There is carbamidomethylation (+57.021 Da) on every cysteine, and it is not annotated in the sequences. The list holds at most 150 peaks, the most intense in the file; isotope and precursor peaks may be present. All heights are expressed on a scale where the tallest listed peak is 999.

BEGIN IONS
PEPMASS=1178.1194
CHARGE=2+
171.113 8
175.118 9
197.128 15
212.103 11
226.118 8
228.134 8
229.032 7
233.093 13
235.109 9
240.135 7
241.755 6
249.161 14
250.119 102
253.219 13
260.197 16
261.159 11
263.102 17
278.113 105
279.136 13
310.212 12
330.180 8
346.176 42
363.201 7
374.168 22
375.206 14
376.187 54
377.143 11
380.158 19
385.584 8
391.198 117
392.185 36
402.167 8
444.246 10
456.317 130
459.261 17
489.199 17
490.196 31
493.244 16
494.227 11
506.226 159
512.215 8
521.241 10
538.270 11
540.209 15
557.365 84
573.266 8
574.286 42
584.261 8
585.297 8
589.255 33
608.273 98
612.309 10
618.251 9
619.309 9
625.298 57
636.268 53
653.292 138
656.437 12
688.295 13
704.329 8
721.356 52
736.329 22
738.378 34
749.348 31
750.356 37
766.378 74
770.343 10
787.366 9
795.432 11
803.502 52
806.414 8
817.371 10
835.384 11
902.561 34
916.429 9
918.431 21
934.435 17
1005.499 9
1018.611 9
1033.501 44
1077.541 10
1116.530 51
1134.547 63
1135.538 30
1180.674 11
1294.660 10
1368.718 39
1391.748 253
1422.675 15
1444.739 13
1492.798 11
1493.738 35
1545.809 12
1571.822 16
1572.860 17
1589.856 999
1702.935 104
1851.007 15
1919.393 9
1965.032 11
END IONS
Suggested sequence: NYLDFLPTPNYDVFVTPVLK
Est. probability: 0.99
PTMs: none; Theoretical neutral mass: 2354.2198 Da; Precursor error: +1.9 ppm; Intensity explained: 71%; Bond coverage: 13 of 19; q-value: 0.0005
Assignments:
internal-PV: 197.128
internal-PN: 212.103
internal-DF-CO: 235.109
a2: 250.119
y2: 260.197
internal-FL: 261.159
internal-DF: 263.102
b2: 278.113
internal-PVL: 310.212
a3: 363.201
b3-NH3: 374.168
internal-LDF: 376.187
b3: 391.198
y4: 456.317
internal-FLPT: 459.261
b4-NH3: 489.199
internal-PNYD: 490.196
b4: 506.226
y5: 557.365
internal-PTPNY: 573.266
a5: 625.298
b5-NH3: 636.268
b5: 653.292
y6: 656.437
internal-PTPNYD: 688.295
internal-PNYDVF: 736.329
a6: 738.378
b6-NH3: 749.348
b6: 766.378
y14++: 795.432
y7: 803.502
y8: 902.561
y12: 1391.748
y13: 1492.798
y14: 1589.856
y15: 1702.935
y17: 1965.032

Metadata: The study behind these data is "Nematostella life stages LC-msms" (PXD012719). The sample material stems from Nematostella vectensis. The digest was prepared with trypsin. The instrument in this experiment was Q Exactive. Fragments with a clear isotope pattern were recalculated as singly charged ions.